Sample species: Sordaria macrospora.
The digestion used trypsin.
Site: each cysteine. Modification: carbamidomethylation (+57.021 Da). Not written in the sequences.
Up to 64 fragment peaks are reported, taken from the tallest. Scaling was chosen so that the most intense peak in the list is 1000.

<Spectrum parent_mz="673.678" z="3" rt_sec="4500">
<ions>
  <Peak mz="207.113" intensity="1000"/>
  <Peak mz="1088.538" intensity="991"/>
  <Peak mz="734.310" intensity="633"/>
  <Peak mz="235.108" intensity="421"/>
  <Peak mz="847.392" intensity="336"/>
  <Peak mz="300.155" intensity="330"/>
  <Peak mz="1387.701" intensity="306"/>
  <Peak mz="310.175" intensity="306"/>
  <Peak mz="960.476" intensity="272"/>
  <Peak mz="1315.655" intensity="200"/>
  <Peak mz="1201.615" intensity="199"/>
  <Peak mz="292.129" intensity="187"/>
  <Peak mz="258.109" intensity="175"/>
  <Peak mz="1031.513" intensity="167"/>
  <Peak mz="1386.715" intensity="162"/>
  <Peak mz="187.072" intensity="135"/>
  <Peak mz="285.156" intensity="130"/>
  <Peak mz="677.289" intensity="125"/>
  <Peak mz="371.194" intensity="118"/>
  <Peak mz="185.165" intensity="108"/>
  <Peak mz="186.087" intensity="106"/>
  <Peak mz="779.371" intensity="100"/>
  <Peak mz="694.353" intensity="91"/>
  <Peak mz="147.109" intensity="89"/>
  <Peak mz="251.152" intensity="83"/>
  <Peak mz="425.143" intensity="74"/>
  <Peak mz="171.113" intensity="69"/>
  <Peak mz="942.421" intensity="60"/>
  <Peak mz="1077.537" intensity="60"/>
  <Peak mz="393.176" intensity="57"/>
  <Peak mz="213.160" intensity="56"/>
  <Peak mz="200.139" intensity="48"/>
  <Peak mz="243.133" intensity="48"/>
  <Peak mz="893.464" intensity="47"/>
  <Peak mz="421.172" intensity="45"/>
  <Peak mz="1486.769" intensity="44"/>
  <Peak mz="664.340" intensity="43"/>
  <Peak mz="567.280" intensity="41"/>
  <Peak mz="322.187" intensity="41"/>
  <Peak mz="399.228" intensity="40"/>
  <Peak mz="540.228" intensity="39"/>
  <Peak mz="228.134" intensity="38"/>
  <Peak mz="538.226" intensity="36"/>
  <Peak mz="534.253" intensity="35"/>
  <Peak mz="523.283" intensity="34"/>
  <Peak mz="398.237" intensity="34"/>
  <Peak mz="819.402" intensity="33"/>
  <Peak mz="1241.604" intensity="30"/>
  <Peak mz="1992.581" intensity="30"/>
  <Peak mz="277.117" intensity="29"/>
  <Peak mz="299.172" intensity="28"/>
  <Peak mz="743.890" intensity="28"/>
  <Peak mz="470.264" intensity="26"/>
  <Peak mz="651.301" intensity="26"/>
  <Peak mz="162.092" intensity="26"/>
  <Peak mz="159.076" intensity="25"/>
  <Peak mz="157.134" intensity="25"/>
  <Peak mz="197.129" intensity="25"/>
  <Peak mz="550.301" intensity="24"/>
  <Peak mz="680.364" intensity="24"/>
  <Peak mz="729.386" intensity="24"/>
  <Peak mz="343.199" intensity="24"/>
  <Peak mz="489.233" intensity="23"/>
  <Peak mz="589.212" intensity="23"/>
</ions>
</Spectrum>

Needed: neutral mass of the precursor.
By the relation M = (m/z − 1.00728) × 3, M is 2018.012 Da.

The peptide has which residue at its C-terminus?
Lysine (K).

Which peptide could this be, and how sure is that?
* YAGELVANIGALIGHDDYK, probability 0.99

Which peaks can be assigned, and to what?
159.076 = int GE-CO, 171.113 = int VA, 185.165 = int LV-CO, 186.087 = int AN, 187.072 = int GE, 200.139 = int NI-CO, 207.113 = a2+, 213.160 = int LV, 228.134 = int NI, 235.108 = b2+, 243.133 = int EL, 258.109 = int AGE, 285.156 = int VAN, 292.129 = b3+, 299.172 = int ANI, 300.155 = int GEL, 310.175 = y2+, 371.194 = int AGEL, 393.176 = a4+, 398.237 = int LVAN, 421.172 = b4+, 425.143 = int GHDD, 534.253 = b5+, 540.228 = y4+, 677.289 = y5+, 734.310 = y6+, 847.392 = y7+, 960.476 = y8+, 1031.513 = y9+, 1088.538 = y10+, 1201.615 = y11+, 1315.655 = y12+

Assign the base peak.
You are looking at a2+ at m/z 207.113, which corresponds to the first 2 residues (YA), charge 1+, minus CO.

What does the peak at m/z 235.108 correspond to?
The identity of the m/z 235.108 peak is b2+: the first 2 residues (YA), charge 1+.